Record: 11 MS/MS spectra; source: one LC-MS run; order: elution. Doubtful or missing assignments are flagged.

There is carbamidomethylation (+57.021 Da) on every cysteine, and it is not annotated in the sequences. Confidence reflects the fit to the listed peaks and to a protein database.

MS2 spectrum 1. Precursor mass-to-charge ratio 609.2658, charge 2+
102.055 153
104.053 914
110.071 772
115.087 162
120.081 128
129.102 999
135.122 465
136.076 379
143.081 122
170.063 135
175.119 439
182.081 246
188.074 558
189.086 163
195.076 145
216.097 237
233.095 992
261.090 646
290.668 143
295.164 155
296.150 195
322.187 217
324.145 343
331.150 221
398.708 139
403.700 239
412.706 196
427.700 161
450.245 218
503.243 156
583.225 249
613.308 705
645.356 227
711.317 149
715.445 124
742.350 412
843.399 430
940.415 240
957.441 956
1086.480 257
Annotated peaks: [(102.055, "E immonium"), (104.053, "M immonium"), (120.081, "F immonium"), (136.076, "Y immonium"), (175.119, "y1"), (216.097, "int NT"), (233.095, "a2"), (261.090, "b2"), (322.187, "y2"), (450.245, "y3"), (613.308, "y4"), (742.350, "y5"), (843.399, "y6"), (940.415, "y7-NH3"), (957.441, "y7"), (1086.480, "y8")]
Putative IDs: {"MENTEYQFR": "high"}
Mods: none
Chemical formula: C52H76N14O18S
Intensity explained: 53%
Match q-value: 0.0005

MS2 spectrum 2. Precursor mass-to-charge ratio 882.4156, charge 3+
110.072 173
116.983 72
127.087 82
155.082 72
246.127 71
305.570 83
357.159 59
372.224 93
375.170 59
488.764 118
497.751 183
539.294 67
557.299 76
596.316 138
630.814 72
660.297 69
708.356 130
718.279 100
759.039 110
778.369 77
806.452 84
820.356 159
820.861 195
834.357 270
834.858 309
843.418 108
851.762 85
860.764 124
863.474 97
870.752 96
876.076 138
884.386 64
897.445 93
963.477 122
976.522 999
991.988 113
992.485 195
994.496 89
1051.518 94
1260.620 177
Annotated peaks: [(372.224, "y4"), (497.751, "y11++"), (557.299, "y6"), (660.297, "b15++"), (884.386, "b10"), (897.445, "y10"), (994.496, "y11"), (1051.518, "y12")]
Putative IDs: {"GAP[+15.9949]GDRGEAGPP[+15.9949]GPAGFAGPPGADGQPGAK": "very low"}

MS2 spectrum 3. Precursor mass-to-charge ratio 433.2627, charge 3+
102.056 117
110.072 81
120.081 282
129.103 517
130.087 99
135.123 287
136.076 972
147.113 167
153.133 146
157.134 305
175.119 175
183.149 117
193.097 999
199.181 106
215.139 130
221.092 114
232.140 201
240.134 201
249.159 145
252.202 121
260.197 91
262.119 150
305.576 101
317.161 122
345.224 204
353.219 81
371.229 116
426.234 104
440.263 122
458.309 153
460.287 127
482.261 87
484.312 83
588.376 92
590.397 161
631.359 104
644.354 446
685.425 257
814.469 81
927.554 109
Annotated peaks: [(102.056, "E immonium"), (129.103, "y1-H2O"), (130.087, "y1-NH3"), (147.113, "y1"), (215.139, "a2"), (260.197, "y2"), (353.219, "b3-H2O"), (371.229, "b3"), (484.312, "b4"), (588.376, "y5"), (685.425, "y6"), (814.469, "y7"), (927.554, "y8")]
Putative IDs: {"IEKLEPSQLLK": "high"}
Mods: none
Chemical formula: C59H104N14O18
Intensity explained: 24%
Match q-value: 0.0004

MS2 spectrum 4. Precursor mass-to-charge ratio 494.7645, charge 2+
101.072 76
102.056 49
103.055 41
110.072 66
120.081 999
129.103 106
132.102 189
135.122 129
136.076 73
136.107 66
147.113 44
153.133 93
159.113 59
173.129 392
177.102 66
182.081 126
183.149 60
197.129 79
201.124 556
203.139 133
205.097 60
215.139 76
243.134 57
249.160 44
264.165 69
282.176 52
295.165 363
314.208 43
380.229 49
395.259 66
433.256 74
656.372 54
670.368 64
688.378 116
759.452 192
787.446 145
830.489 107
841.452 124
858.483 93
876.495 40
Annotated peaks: [(101.072, "Q immonium"), (102.056, "E immonium"), (120.081, "F immonium"), (135.122, "y1-H2O"), (136.107, "y1-NH3"), (153.133, "y1"), (177.102, "a2"), (205.097, "b2"), (264.165, "y2-H2O"), (282.176, "y2"), (395.259, "y3"), (656.372, "y5"), (841.452, "y7")]
Putative IDs: {"FGQNFLEK[+6.0201]": "fairly high"}
Mods: a heavy SILAC label on K8
Chemical formula: C40[13C]6H67N11O13
Intensity explained: 36%
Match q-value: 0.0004

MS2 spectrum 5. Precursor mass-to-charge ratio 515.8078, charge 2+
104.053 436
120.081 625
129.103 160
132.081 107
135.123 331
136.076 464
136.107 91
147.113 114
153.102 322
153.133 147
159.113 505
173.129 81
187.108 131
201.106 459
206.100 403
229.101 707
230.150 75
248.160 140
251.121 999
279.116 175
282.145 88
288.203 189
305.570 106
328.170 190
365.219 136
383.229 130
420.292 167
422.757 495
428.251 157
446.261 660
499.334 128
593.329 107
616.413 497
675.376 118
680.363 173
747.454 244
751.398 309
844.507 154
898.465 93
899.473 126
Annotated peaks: [(104.053, "M immonium"), (135.123, "y1-H2O"), (136.107, "y1-NH3"), (153.133, "y1"), (159.113, "a2"), (187.108, "b2"), (328.170, "int VPM"), (365.219, "int PPGI"), (420.292, "y4"), (422.757, "y8++"), (616.413, "y6"), (747.454, "y7"), (844.507, "y8")]
Putative IDs: {"SVPMVPPGIK[+6.0201]": "high"}
Mods: a heavy SILAC label on K10
Chemical formula: C41[13C]6H81N11O12S
Intensity explained: 33%
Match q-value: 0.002

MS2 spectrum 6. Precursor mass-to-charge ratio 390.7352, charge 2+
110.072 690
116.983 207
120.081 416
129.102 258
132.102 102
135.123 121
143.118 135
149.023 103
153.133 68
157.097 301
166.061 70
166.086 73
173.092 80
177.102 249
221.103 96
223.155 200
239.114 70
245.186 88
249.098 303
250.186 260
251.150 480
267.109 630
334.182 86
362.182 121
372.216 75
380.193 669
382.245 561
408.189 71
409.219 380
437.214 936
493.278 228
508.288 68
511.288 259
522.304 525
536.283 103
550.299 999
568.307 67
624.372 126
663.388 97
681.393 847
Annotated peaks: [(110.072, "H immonium"), (129.102, "a2"), (132.102, "y1"), (157.097, "b2"), (245.186, "y2"), (362.182, "int IEH-H2O"), (380.193, "int IEH"), (382.245, "y3"), (437.214, "int GIEH"), (493.278, "y4-H2O"), (508.288, "a5"), (511.288, "y4"), (536.283, "b5"), (624.372, "y5"), (663.388, "y6-H2O"), (681.393, "y6")]
Putative IDs: {"VGIEHLL": "high"}
Mods: none
Chemical formula: C36H61N9O10
Intensity explained: 49%
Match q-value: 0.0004

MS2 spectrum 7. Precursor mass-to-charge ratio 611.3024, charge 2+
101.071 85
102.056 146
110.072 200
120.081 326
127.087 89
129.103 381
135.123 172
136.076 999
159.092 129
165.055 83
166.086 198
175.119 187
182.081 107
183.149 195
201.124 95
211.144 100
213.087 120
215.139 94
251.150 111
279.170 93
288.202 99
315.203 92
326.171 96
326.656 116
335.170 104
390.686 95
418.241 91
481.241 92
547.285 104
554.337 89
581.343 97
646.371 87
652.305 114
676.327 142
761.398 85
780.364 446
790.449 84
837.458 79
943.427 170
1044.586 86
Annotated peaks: [(101.071, "Q immonium"), (102.056, "E immonium"), (110.072, "H immonium"), (120.081, "F immonium"), (136.076, "Y immonium"), (166.086, "y1"), (215.139, "int LT"), (251.150, "b2"), (279.170, "y2"), (326.656, "b6++"), (390.686, "b7++"), (481.241, "b4"), (652.305, "b6"), (780.364, "b7"), (943.427, "b8")]
Putative IDs: {"HLTEGNQYLF": "high"}
Mods: none
Chemical formula: C56H80N14O17
Intensity explained: 52%
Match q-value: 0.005

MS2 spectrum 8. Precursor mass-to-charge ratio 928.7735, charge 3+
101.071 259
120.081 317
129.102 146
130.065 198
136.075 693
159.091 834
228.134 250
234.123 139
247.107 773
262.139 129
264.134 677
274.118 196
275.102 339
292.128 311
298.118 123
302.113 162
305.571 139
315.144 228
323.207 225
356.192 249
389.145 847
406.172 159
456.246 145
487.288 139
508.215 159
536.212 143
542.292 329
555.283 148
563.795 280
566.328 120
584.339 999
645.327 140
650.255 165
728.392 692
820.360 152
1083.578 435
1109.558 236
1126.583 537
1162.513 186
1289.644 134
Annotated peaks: [(101.071, "a1"), (120.081, "F immonium"), (129.102, "y1-H2O"), (136.075, "Y immonium"), (159.091, "W immonium"), (228.134, "int LN"), (262.139, "y2"), (264.134, "a2"), (274.118, "b2-H2O"), (275.102, "b2-NH3"), (292.128, "b2"), (302.113, "int DW"), (323.207, "int PPK"), (389.145, "b3-NH3"), (406.172, "b3"), (456.246, "int LNLD"), (487.288, "y4"), (536.212, "b4-NH3"), (566.328, "y5-H2O"), (584.339, "y5"), (650.255, "b5-H2O"), (728.392, "y7"), (820.360, "b7-H2O"), (1162.513, "b10-H2O")]
Putative IDs: {"QYNFDGLNLDWQ[+0.9840]YPGSRGSPPKDK via the M+1 peak": "low", "QYNFDGLN[+0.9840]LDWQYPGSRGSPPKDK via the M+1 peak": "very low", "QYNFDGLNLDWQYPGSRGSPPKDK via the M+2 peak": "very low"}
Deamidation and a 13C precursor both add about 1 Da.

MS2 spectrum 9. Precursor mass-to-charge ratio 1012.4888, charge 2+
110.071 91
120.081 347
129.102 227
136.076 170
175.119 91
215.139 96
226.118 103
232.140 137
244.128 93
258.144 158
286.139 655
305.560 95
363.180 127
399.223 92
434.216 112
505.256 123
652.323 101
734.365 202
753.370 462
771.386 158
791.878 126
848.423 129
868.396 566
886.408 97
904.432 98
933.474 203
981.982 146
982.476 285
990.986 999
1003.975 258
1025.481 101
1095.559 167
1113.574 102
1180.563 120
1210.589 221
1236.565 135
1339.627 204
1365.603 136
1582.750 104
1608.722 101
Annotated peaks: [(120.081, "F immonium"), (175.119, "y1"), (232.140, "y2"), (244.128, "int DK"), (258.144, "a3"), (286.139, "b3"), (363.180, "y3"), (399.223, "b4"), (434.216, "y4"), (505.256, "y5"), (652.323, "y6"), (753.370, "y7"), (771.386, "b7"), (868.396, "y8"), (886.408, "b8"), (982.476, "b9-NH3"), (1003.975, "precursor-NH3++"), (1025.481, "y9"), (1236.565, "y11-NH3"), (1365.603, "y12-NH3"), (1608.722, "y14-NH3")]
Putative IDs: {"DGIIDKEDLR[+0.9840]DTFAAMGR": "fairly high"}
Mods: citrullination on R10
Chemical formula: C85H138N24O31S
Intensity explained: 55%
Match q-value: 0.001

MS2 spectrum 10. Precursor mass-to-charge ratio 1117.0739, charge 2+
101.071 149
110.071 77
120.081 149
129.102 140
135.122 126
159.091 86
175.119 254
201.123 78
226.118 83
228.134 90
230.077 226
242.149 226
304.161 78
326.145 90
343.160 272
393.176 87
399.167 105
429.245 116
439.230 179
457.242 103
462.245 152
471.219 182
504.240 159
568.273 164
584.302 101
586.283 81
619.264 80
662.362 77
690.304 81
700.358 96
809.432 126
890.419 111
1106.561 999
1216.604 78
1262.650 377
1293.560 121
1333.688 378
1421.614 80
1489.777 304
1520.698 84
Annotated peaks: [(101.071, "a2"), (120.081, "F immonium"), (159.091, "W immonium"), (175.119, "y1"), (201.123, "int SI"), (228.134, "int GVA"), (326.145, "b5-H2O"), (429.245, "a6"), (439.230, "b6-H2O"), (457.242, "b6"), (462.245, "y3"), (568.273, "b7-H2O"), (586.283, "b7"), (662.362, "y5"), (809.432, "y6"), (1106.561, "y9"), (1262.650, "y11"), (1333.688, "y12"), (1489.777, "y14")]
Putative IDs: {"AGGTGLERGVAGVPAEFSIWTR via the M+2 peak": "fairly high"}
Mods: none
Chemical formula: C99H155N29O30
Intensity explained: 60%
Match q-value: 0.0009

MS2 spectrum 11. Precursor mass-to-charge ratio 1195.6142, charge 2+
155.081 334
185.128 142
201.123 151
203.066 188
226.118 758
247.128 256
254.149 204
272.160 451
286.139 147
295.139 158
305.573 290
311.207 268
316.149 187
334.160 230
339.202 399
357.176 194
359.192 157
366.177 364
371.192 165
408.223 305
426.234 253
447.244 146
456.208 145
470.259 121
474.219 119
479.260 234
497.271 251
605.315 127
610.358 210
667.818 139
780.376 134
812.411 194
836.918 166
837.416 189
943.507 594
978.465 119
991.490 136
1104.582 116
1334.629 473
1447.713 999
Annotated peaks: [(155.081, "int PG"), (185.128, "int AL"), (201.123, "int LS"), (203.066, "int SD"), (226.118, "int PGA"), (247.128, "y2"), (254.149, "int ALS-H2O"), (272.160, "int ALS"), (286.139, "b3"), (316.149, "y3-H2O"), (334.160, "y3"), (339.202, "int LPGA"), (357.176, "b4"), (359.192, "int SALS"), (366.177, "int HLD"), (371.192, "int ADAL"), (426.234, "int PGALS"), (447.244, "y4"), (470.259, "b5"), (497.271, "int PGALSA"), (605.315, "y6"), (667.818, "b14++"), (836.918, "b18++"), (837.416, "b18++ isotope"), (943.507, "y10"), (991.490, "b11"), (1104.582, "b12"), (1334.629, "b14"), (1447.713, "b15")]
Putative IDs: {"VADALANAAGHLDDLPGALSALSDL": "high"}
Mods: none
Chemical formula: C103H168N28O37
Intensity explained: 79%
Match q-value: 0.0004

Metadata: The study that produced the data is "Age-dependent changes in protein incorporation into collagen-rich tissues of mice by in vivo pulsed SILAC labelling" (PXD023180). The sample was taken from Mus musculus. Protein digestion was performed with trypsin. Fragmentation method: HCD.